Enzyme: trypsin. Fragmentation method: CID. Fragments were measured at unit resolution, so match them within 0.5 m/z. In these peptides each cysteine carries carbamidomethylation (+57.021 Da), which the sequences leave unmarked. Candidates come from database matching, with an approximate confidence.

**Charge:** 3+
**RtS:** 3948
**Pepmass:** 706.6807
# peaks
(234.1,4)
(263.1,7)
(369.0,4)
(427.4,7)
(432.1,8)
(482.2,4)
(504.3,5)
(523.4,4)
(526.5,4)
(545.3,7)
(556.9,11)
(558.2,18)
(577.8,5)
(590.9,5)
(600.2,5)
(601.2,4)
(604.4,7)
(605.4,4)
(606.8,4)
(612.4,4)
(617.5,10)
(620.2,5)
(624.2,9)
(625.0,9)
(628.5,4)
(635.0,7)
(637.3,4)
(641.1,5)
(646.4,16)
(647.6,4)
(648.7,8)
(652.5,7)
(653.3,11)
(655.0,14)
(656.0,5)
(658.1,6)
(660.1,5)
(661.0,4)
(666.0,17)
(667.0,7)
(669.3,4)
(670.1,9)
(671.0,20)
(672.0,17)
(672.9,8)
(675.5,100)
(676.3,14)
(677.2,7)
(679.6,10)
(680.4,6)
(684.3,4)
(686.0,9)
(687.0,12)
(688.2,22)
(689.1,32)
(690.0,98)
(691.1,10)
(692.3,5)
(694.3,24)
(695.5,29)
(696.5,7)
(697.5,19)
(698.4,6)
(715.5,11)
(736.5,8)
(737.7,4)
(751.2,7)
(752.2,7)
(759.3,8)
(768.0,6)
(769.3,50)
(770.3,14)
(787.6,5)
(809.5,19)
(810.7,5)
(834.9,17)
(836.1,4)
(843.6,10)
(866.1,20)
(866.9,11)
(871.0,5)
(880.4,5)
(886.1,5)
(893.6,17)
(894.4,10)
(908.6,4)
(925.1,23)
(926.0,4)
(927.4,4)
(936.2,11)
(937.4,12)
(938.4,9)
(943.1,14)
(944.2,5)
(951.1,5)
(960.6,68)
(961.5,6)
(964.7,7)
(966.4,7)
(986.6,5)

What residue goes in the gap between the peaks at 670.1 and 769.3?
The separation is 99.2, consistent with valine (V) at residue mass 99.1.

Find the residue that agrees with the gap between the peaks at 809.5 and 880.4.
Observed difference: 70.9. Matching residue: alanine (A). Residue mass: 71.0.

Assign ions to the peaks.
675.5	y13²⁺
769.3	b6
809.5	y7
893.6	b16²⁺
834.9	b15-H2O²⁺
646.4	y6
770.3	b6 M+1
943.1	b17²⁺
937.4	b8 or y9
670.1	b5
432.1	y4
545.3	y5
810.7	y7 M+1
880.4	y8
234.1	y2

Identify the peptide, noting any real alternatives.
YTEEFVPADEGAYTIVVSK, confident, 99%

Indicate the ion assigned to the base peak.
The signal at m/z 675.5 is annotated y13²⁺: the last 13 residues (PADEGAYTIVVSK), charge 2+.